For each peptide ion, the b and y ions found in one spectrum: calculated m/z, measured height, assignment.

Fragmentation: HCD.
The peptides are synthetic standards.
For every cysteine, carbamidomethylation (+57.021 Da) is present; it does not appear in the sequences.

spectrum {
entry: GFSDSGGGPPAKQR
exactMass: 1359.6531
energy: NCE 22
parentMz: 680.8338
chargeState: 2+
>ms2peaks
175.119  12 y1
292.129  6 b3
303.178  8 y2
431.272  9 y3
477.759  100 y10 2+
535.273  9 y11 2+
578.789  64 y12 2+
696.415  47 y6
753.437  13 y7
810.458  22 y8
867.480  25 y9
954.512  22 y10
1058.490  9 b12
}

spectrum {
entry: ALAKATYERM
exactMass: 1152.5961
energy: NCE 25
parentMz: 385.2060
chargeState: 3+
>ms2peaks
150.058  1 y1
185.128  23 b2
256.166  1 b3
278.676  1 b6 2+
299.636  2 y4 2+
306.159  7 y2
350.160  1 y5 2+
384.261  5 b4
385.679  1 y6 2+
435.202  19 y3
449.726  38 y7 2+
455.298  1 b5
485.245  100 y8 2+
502.780  1 b9 2+
541.787  32 y9 2+
556.345  4 b6
598.265  15 y4
699.313  23 y5
770.350  62 y6
898.445  3 y7
969.482  1 y8
}

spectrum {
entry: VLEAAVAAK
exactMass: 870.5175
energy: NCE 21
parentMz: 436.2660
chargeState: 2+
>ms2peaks
147.113  1 y1
213.160  41 b2
218.150  1 y2
289.187  4 y3
330.190  1 y7 2+
342.202  5 b3
386.732  8 y8 2+
388.255  2 y4
413.239  1 b4
459.293  5 y5
484.277  1 b5
530.330  18 y6
583.345  1 b6
654.382  1 b7
659.372  100 y7
725.419  1 b8
772.456  16 y8
}

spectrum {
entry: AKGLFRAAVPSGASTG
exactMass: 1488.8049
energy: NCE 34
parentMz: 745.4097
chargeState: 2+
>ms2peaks
177.087  25 y2
200.139  9 b2
257.161  2 b3
264.119  9 y3
370.245  1 b4
392.178  1 y5
408.248  3 b8 2+
457.782  8 b9 2+
479.210  2 y6
506.309  4 b10 2+
517.313  2 b5
549.825  4 b11 2+
576.262  45 y7
578.335  12 b12 2+
613.854  15 b13 2+
657.370  5 b14 2+
673.414  6 b6
675.331  3 y8
707.894  2 b15 2+
744.452  4 b7
815.489  25 b8
914.557  100 b9
973.506  4 y11
1011.610  2 b10
1098.642  7 b11
1120.575  7 y12
1155.663  14 b12
1226.700  22 b13
1233.659  2 y13
1290.680  18 y14
1313.732  6 b14
}

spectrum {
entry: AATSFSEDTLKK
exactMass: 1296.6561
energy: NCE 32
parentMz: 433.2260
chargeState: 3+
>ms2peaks
143.081  63 b2
147.113  38 y1
244.129  6 b3
245.173  11 y4 2+
275.208  33 y2
302.687  5 y5 2+
388.292  14 y3
410.724  25 y7 2+
484.258  40 y8 2+
489.340  23 y4
527.774  32 y9 2+
578.298  16 y10 2+
604.366  30 y5
613.817  4 y11 2+
733.409  26 y6
820.441  100 y7
967.509  40 y8
1054.542  18 y9
}